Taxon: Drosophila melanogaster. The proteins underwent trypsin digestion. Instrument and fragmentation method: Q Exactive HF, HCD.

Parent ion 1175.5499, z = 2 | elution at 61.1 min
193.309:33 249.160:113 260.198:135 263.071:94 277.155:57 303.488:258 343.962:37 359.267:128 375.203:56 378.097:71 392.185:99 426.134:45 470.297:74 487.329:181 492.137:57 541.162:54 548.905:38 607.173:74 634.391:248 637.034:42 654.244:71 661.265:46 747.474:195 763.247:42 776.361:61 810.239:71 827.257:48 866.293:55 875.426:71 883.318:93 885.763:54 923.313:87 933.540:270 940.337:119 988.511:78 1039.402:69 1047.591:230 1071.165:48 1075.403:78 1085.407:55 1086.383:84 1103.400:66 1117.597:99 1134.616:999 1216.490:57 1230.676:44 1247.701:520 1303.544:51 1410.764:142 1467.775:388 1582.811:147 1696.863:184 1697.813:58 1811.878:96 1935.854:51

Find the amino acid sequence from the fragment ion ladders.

Precursor at m/z 1175.5499 and 2+, hence neutral mass 2349.085 Da.

y ions in order from the C-terminus, measured from water plus a proton (19.018):
y2 260.198: +241.180 = a gap (could be K + L/I, in either order)
y3 359.267: +99.069 = V
y4 487.329: +128.062 = Q
y5 634.391: +147.062 = F
y6 747.474: +113.083 = L/I
y 933.540: +186.066 = a gap (could be W, or A + D, or E + G, in either order)
y 1047.591: +114.051 = N
y 1134.616: +87.025 = S
y 1247.701: +113.085 = L/I
y 1410.764: +163.063 = Y
y 1467.775: +57.011 = G
y 1582.811: +115.036 = D
y 1696.863: +114.052 = N
y 1811.878: +115.015 = D
How far from the last y ion to MH+? 538.21 = an open gap

Start at 1.007 (a proton) and follow the b series from the N-terminus:
b2 277.155: +276.148 = a gap (could be L/I + Y, in either order)
b3 392.185: +115.030 = D
b5 654.244: +262.059 = a gap (could be D + M(+15.99), in either order)
b7 883.318: +229.074 = a gap (could be D + N, in either order)
b8 940.337: +57.019 = G
b9 1103.400: +163.063 = Y
b10 1216.490: +113.090 = L/I

The complement of y 1811.878 lies 147.04 from b 392.185: M(+15.99)

Sequence with mass gaps: {276.148}DM[Oxidation]DNDGYLSN{186.066}LFQV{241.180}. Each L may be isoleucine.

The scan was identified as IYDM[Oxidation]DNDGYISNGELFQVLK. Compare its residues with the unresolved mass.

276.148 = IY (calculated 276.147)
186.066 = GE (calculated 186.064)
241.180 = LK (calculated 241.179)
The whole peptide comes to 2349.083 Da, against 2349.085 measured.

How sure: 99%
Assignments: 249.160 a2; 260.198 y2; 263.071 int DM[Oxidation]; 277.155 b2; 359.267 y3; 375.203 int FQV; 378.097 int DM[Oxidation]D; 392.185 b3; 426.134 int YDM[Oxidation]; 470.297 y4-NH3; 487.329 y4; 492.137 int DM[Oxidation]DN; 541.162 int YDM[Oxidation]D; 634.391 y5; 654.244 b5; 747.474 y6; 866.293 b7-NH3; 883.318 b7; 923.313 b8-NH3; 933.540 y8; 940.337 b8; 1039.402 b9-CH4SO; 1047.591 y9; 1075.403 a9; 1085.407 b9-H2O; 1086.383 b9-NH3; 1103.400 b9; 1117.597 y10-NH3; 1134.616 y10; 1216.490 b10; 1230.676 y11-NH3; 1247.701 y11; 1410.764 y12; 1467.775 y13; 1582.811 y14; 1696.863 y15; 1811.878 y16